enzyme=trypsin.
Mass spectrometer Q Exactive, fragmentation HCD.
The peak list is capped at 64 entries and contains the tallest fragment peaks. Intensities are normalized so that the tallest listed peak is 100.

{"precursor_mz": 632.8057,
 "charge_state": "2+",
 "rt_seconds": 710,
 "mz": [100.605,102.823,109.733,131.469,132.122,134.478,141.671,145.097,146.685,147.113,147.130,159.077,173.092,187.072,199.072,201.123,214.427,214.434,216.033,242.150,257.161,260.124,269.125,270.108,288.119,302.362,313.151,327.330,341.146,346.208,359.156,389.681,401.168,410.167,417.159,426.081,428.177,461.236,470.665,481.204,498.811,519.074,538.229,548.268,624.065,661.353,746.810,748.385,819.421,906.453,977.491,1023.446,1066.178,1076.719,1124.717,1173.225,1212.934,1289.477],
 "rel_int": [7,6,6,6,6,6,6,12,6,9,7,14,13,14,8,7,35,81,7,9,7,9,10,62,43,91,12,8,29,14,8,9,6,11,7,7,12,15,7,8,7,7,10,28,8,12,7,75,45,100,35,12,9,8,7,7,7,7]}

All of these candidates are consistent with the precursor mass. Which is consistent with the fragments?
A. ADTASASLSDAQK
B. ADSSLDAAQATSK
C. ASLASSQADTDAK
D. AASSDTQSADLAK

Best fit: A
The number of matched b and y ions is 12 for A, 2 for B, 2 for C and 1 for D.

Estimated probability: 99%
Fragment annotation: {"145.097": "int TA-CO", "147.113": "y1", "159.077": "a2", "173.092": "int TA", "187.072": "b2", "201.123": "int SL", "257.161": "y2-H2O", "260.124": "a3", "270.108": "b3-H2O", "288.119": "b3", "341.146": "b4-H2O", "346.208": "y3", "359.156": "b4", "428.177": "b5-H2O", "461.236": "y4", "548.268": "y5", "661.353": "y6", "748.385": "y7", "819.421": "y8", "906.453": "y9", "977.491": "y10"}